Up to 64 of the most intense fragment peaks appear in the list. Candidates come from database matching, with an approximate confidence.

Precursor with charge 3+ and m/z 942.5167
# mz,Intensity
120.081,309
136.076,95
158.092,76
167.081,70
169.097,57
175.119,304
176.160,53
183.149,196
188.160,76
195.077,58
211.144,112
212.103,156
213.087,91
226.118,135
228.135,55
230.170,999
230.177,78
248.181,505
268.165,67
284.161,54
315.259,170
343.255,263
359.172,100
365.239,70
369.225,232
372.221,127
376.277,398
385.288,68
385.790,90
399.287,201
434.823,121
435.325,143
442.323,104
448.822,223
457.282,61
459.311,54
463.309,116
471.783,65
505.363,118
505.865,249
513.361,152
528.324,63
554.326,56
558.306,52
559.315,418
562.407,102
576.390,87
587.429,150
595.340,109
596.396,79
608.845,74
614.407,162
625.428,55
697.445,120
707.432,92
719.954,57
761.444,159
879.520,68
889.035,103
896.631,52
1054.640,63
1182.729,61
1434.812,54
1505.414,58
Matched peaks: 376.277 [y1 +K[TMT6plex]]; 463.309 [y2 +S]; 576.390 [y3 +L]; 707.432 [y4 +M]; 879.520 [y6 +TA]; 343.255 [b1 +[TMT6plex]-L]; 442.323 [b2 +V]; 513.361 [b3 +A]; 614.407 [b4 +T]; 761.444 [b5 +M[Oxidation]]; 554.326 [y8-H2O²⁺]; 596.396 [b4-H2O]; 697.445 [b5-CH4SO]; 315.259 [a1]; 359.172 [int(PNF)]; 120.081 [imm. F]; 230.170 [intact tag]
Call: [TMT6plex]-LVATM[Oxidation]PLFANADPNFVTAMLSK[TMT6plex]
Reliability: 90%
Lower-ranked matches: none
Modified residues: a TMT 6/10/11-plex tag on the N-terminus, oxidation on M5 and a TMT 6/10/11-plex tag on K22
Elemental formula: C123[13C]8H211N27[15N]2O35S2
Calculated mass: 2824.5273 Da
Bond coverage: 10 of 21
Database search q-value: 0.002
Neutral mass: 2824.528 Da
Residues whose order the peaks leave open: P6-V16, T17-A18

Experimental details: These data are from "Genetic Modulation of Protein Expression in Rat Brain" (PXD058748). Derived from Rattus norvegicus. Sample conditions: material: whole brain. The digestion used trypsin. Spectra were recorded on Orbitrap Fusion using HCD fragmentation.